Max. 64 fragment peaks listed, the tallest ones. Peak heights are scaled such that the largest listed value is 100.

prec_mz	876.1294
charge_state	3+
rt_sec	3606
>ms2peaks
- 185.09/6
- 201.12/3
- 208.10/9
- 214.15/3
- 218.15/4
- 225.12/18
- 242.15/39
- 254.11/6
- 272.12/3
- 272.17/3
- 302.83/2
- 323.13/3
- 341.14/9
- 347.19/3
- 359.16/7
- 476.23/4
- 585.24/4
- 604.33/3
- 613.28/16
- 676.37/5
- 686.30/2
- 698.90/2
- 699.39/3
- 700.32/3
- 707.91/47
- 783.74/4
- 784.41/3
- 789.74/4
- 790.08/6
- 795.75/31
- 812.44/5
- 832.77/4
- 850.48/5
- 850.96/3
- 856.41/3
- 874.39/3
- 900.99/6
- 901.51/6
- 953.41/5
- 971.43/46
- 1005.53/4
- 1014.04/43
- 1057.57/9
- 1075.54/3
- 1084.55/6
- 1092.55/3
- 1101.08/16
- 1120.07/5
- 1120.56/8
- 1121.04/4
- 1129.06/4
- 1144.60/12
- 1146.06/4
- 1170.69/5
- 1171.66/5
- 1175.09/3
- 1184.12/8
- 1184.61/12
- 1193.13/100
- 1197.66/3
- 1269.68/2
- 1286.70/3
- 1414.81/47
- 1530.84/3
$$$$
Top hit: LQPSSSPETGLDPFPSRILKEEAK
Match confidence: 0.99
Other possibilities: none close
PTMs: none
Theoretical neutral mass: 2625.3650 Da
Matched intensity: 72%
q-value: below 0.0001
Source protein: Ataxin-2-like protein (Atxn2l, Q7TQH0)
Position in protein: 557-580
Precursor neutral mass: 2625.366 Da
Ion assignments: {"int(PS)": 185.09, "y(2)-NH3": 201.12, "a(2)": 214.15, "y(2)": 218.15, "b(2)-NH3": 225.12, "b(2)": 242.15, "int(PSS-H2O)": 254.11, "int(PSS)": 272.12, "y(3)": 347.19, "int(PSSS)": 359.16, "y(4)": 476.23, "y(5)": 604.33, "int(PETGLD)": 613.28, "y(12)-H2O²⁺": 698.90, "y(6)-H2O": 699.39, "y(12)²⁺": 707.91, "y(22)³⁺": 795.75, "y(15)²⁺": 850.48, "y(16)²⁺": 900.99, "y(18)-NH3²⁺": 1005.53, "y(18)²⁺": 1014.04, "y(19)²⁺": 1057.57, "y(20)-NH3²⁺": 1092.55, "y(20)²⁺": 1101.08, "y(21)²⁺": 1144.60, "y(10)": 1170.69, "y(22)-H2O²⁺": 1184.12, "y(22)-NH3²⁺": 1184.61, "y(22)²⁺": 1193.13, "y(12)": 1414.81}

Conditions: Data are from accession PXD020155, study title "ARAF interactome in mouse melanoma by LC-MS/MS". Species: Mus musculus. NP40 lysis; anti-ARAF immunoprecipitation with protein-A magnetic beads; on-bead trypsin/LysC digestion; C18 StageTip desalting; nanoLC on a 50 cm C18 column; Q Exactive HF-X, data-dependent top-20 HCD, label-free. Conditions of this sample: strain: NRAS-mutated mouse melanoma cells; material: cultured melanoma cells; medium: HAM F-12 with 10% fetal bovine serum; extract: anti-ARAF immunoprecipitation, on-bead tryptic digest. Proteins were subjected to digestion with trypsin. Note that the data were acquired on Q Exactive HF-X with HCD fragmentation.